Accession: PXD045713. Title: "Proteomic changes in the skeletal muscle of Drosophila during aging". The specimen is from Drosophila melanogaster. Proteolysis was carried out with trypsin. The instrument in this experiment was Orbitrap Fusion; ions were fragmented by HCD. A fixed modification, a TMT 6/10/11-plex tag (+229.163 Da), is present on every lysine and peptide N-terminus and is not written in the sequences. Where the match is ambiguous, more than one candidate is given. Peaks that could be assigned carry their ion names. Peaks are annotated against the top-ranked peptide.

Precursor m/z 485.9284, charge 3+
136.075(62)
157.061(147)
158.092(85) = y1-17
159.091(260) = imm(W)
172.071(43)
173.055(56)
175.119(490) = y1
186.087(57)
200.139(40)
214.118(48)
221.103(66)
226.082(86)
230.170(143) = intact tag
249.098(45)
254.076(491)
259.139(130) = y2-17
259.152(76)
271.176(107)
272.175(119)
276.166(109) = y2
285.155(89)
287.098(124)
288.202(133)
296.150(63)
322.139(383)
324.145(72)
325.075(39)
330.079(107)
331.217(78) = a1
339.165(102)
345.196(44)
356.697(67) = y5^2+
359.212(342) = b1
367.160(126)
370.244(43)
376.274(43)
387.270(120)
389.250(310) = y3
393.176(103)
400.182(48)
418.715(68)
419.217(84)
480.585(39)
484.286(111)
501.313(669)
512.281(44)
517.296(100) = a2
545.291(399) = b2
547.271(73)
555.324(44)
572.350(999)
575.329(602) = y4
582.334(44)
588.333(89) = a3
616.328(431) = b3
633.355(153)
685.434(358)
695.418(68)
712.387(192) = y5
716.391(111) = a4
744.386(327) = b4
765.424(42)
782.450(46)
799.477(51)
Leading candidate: EWAQHWITR
Chance of being right: 0.99
Alternative assignments: none found
Modified residues: only the fixed ones
Molecular formula: C65[13C]4H99N18[15N]O16
Bonds covered: 8 of 8
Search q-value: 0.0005
Protein match: Probable maleylacetoacetate isomerase 2 (GstZ2, Q9VHD2)
Protein positions: 139-147
Organism: Drosophila melanogaster
Neutral mass: 1454.763 Da